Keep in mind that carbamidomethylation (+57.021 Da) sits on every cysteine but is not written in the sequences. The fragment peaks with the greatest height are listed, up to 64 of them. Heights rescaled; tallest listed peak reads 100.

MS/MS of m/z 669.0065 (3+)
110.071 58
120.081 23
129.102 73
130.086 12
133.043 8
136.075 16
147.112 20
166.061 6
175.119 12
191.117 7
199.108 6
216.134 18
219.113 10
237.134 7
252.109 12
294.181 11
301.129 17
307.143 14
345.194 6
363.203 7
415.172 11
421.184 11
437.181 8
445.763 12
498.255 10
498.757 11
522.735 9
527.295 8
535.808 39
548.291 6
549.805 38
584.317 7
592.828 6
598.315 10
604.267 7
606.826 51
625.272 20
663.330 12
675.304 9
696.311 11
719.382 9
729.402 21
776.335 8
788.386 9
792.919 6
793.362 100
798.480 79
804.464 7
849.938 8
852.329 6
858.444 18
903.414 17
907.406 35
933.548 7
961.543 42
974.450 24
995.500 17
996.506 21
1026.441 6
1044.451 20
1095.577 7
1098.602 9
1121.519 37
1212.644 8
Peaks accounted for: y1 +K at 147.112 | y2 +C at 307.143 | y3 +N at 421.184 | y5 +GF at 625.272 | y6 +A at 696.311 | y7 +P at 793.362 | y8 +N at 907.406 | y9++ +H at 522.735 | y10++ +Y at 604.267 | b7 at 798.480 | b8 +Y at 961.543 | b9 +H at 1098.602 | b9++ at 549.805 | b10 +N at 1212.644 | b10++ at 606.826 | b13++ +PAG at 719.382 | b14++ +F at 792.919 | b15++ +N at 849.938 | y1-H2O at 129.102 | y1-NH3 at 130.086 | y7-NH3 at 776.335 | b10-NH3++ at 598.315 | a8 at 933.548 | precursor-NH3+++ at 663.330 | HN internal at 252.109 | YH internal at 301.129 | YHN internal at 415.172 | Imm-H at 110.071 | Imm-F at 120.081 | Imm-C(cam) at 133.043 | Imm-Y at 136.075
Likeliest peptide: RKLTALDYHNPAGFNCK (high)
Modified residues: only the fixed ones
Theoretical neutral mass: 2004.0000 Da
Error: -1.1 ppm
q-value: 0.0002
Source protein: RNA transcription, translation and transport factor protein (RTRAF, Q9Y224)
Position in protein: 4-20
Species: Homo sapiens
Measured neutral mass: 2003.998 Da
Order taken from the database: R1-D7

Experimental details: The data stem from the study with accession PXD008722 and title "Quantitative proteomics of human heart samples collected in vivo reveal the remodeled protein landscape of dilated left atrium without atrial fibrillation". Species of origin: Homo sapiens. Sample details: material: right atrium biopsy; clinical group: mitral valve regurgitation; fraction: 3. The digesting enzyme was trypsin. Fragmentation: HCD; instrument: Q Exactive.